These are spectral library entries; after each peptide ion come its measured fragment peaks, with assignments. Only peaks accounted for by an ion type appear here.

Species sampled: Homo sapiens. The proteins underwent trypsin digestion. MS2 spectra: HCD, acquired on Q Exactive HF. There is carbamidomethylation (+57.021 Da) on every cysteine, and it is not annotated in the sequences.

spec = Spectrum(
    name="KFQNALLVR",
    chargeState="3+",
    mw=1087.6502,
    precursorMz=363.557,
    mz_values=[120.081, 158.093, 175.119, 185.165, 199.181, 213.160, 227.176, 243.109, 248.177, 257.161, 259.144, 274.188, 276.135, 276.171, 314.146, 370.246, 386.219, 387.272, 404.230, 500.356, 501.247, 518.273, 561.315, 571.394, 572.285, 589.310],
    intensity_values=[10, 12, 63, 20, 7, 8, 6, 4, 2, 17, 2, 38, 6, 8, 5, 6, 6, 100, 10, 33, 26, 12, 2, 3, 11, 11],
    annotation=["Imm-F", "y1-NH3", "y1", "int. LV-CO", "int. LL-CO", "int. LV", "int. LL", "int. QN", "a2", "y2-NH3", "b2-NH3", "y2", "int. FQ", "b2", "int. QNA", "y3-NH3", "b3-H2O", "y3", "b3", "y4", "b4-NH3", "b4", "a5", "y5", "b5-NH3", "b5"]
)
How sure: 0.99